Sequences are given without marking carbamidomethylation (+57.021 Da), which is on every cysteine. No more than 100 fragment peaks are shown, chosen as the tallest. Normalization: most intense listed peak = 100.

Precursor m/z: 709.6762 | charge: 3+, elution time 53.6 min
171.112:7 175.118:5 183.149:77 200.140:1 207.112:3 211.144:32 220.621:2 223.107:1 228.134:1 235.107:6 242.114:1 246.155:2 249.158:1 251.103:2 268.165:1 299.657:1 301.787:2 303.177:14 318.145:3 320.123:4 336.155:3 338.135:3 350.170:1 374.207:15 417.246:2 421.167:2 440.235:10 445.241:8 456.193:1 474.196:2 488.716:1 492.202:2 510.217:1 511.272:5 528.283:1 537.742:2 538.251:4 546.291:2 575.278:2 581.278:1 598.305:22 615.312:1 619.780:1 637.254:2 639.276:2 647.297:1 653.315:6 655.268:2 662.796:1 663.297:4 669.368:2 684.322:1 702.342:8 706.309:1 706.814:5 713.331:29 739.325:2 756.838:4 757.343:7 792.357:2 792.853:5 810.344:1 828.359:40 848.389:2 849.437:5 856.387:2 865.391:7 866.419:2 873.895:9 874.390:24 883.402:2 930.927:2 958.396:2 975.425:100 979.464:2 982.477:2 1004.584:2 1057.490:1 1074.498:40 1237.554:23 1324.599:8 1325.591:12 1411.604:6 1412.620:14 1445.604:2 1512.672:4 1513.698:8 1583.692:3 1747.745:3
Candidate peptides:
1. AVPIYATSSYVFN[+0.9840]DSAHGAR | confident
Intensity explained: 77%
Bonds covered: 18 of 19
Precursor neutral mass: 2126.007 Da
Residues the ladder does not order: A1-V2
Peak labels:
175.118,y1
246.155,y2
303.177,y3
440.235,y4
220.621,y4^2
511.272,y5
598.305,y6
299.657,y6^2
713.331,y7
828.359,y8
975.425,y9
1074.498,y10
1237.554,y11
1324.599,y12
662.796,y12^2
1411.604,y13
706.309,y13^2
1512.672,y14
756.838,y14^2
1583.692,y15
792.357,y15^2
873.895,y16^2
171.112,b2
268.165,b3
581.278,y6-NH3
810.344,y8-H2O
958.396,y9-NH3
183.149,internal PI-CO
207.112,internal YA-CO
211.144,internal PI
223.107,internal SY-CO
235.107,internal YA
251.103,internal SY
318.145,internal YAT-H2O
320.123,internal SSY-H2O
336.155,internal YAT
338.135,internal SSY
350.170,internal SYV
374.207,internal PIY
445.241,internal PIYA
546.291,internal PIYAT
1325.591,y12 M+1

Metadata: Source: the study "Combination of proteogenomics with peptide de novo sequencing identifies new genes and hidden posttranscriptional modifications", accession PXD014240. Taxonomy: Sordaria macrospora. The digest was prepared with trypsin.